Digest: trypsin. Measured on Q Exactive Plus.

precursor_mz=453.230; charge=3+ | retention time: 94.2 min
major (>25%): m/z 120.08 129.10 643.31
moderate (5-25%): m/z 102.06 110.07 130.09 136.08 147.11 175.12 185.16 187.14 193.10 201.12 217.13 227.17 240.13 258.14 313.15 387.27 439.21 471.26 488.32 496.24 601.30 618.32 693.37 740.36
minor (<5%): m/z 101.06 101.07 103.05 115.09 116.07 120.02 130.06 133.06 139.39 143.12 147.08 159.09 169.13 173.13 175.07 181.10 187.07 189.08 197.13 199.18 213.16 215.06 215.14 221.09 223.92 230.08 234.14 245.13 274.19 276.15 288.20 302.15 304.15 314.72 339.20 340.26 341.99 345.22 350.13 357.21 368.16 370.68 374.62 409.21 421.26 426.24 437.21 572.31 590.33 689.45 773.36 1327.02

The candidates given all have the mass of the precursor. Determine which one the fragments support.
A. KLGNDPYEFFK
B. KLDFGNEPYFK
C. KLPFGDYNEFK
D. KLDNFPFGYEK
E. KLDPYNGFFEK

The answer is D. How many b and y ions match? 1 for A, 2 for B, 1 for C, 10 for D and 3 for E.

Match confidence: 99%
Peak identities: 102.06 -> immonium E, 120.08 -> immonium F, 129.10 -> y(1)-H2O, 130.09 -> y(1)-NH3, 136.08 -> immonium Y, 147.11 -> y(1), 193.10 -> internal GY-CO, 217.13 -> internal FP-CO, 221.09 -> internal GY, 230.08 -> internal DN, 245.13 -> internal FP, 258.14 -> y(2)-H2O, 276.15 -> y(2), 302.15 -> internal PFG, 313.15 -> y(5)-H2O++, 339.20 -> b(3)-H2O, 350.13 -> internal GYE, 357.21 -> b(3), 368.16 -> internal FGY, 370.68 -> y(6)++, 439.21 -> y(3), 471.26 -> b(4), 496.24 -> y(4), 590.33 -> a(5), 601.30 -> b(5)-NH3, 618.32 -> b(5), 643.31 -> y(5), 740.36 -> y(6)